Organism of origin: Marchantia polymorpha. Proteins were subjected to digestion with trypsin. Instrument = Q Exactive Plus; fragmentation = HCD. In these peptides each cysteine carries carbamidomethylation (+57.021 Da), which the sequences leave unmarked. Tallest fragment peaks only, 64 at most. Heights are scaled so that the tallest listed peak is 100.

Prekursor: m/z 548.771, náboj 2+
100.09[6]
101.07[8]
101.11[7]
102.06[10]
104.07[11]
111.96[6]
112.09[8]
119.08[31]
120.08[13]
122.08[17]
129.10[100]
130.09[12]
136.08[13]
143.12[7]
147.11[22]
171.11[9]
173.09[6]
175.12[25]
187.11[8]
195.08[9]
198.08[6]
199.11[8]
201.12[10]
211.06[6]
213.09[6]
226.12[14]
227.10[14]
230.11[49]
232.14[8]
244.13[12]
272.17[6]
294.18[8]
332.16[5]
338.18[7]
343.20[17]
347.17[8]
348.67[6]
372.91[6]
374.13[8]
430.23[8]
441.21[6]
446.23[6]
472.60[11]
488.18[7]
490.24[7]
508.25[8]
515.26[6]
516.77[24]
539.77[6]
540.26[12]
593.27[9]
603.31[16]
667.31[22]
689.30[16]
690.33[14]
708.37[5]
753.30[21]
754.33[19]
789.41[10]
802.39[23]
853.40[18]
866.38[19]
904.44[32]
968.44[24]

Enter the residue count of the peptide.
A total of 9 residues.

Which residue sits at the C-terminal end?
That is lysine (K).

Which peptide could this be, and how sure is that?
KDVSPEM[+15.9949]FK, 99%

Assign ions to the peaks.
101.11 is a1 | 102.06 is immonium E | 120.08 is immonium F | 129.10 is y1-H2O | 130.09 is y1-NH3 | 147.11 is y1 | 226.12 is b2-H2O | 227.10 is b2-NH3 | 244.13 is b2 | 294.18 is y2 | 343.20 is b3 | 374.13 is internal-PEM[+15.9949] | 430.23 is b4 | 441.21 is y3 | 516.77 is precursor-CH4SO^2 | 539.77 is precursor-H2O^2 | 540.26 is precursor-NH3^2 | 603.31 is y5-CH4SO | 667.31 is y5 | 754.33 is y6 | 789.41 is y7-CH4SO | 853.40 is y7 | 904.44 is y8-CH4SO | 968.44 is y8
Probably co-isolated: TQICM[+15.9949]VGDR, 2+, precursor 548.25. Ions: 175.12 is y1 | 230.11 is b2 | 347.17 is y3 | 446.23 is y4 | 593.27 is y5 | 753.30 is y6 | 866.38 is y7